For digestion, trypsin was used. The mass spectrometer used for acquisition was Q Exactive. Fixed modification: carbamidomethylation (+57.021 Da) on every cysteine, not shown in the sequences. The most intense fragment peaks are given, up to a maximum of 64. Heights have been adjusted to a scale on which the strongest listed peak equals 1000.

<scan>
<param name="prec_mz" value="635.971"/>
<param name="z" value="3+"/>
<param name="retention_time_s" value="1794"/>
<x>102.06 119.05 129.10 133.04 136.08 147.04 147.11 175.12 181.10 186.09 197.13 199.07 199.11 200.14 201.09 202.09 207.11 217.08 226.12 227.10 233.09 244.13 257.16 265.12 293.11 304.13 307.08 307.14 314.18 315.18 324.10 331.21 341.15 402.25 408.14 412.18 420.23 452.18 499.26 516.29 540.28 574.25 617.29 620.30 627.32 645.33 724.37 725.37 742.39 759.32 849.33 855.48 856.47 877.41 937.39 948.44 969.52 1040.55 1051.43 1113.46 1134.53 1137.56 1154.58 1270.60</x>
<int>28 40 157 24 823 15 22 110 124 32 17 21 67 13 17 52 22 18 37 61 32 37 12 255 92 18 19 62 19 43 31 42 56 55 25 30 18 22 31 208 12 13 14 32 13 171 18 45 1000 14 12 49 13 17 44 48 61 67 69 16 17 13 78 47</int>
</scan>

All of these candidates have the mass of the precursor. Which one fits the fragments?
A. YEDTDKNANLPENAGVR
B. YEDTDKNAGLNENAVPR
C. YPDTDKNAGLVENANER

A
Matching the b and y ions to the spectrum gives 14 for A, 7 for B and 1 for C.

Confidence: near certain
What each peak is: immonium E = 102.06; immonium Y = 136.08; y1 = 175.12; int. NA = 186.09; int. DT-18 = 199.07; int. PE-28 = 199.11; int. DT = 217.08; int. PE = 227.10; int. DK = 244.13; y2-17 = 257.16; a2 = 265.12; b2 = 293.11; y3-17 = 314.18; y3 = 331.21; int. PEN = 341.15; y4 = 402.25; b3 = 408.14; int. PENA = 412.18; y5-17 = 499.26; y5 = 516.29; b10-17^2+ = 574.25; y6-18 = 627.32; y6 = 645.33; y7-18 = 724.37; y7-17 = 725.37; y7 = 742.39; b7-17 = 849.33; y8 = 855.48; b8 = 937.39; y9 = 969.52; y10 = 1040.55; b9 = 1051.43; y11-17 = 1137.56; y11 = 1154.58
Probably co-isolated: YCAGAEAEICK, charge 2, m/z 636.27; its peaks: y1 = 147.11; y2 = 307.14; b2 = 324.10; y3 = 420.23; y5 = 620.30; y8 = 877.41; y9 = 948.44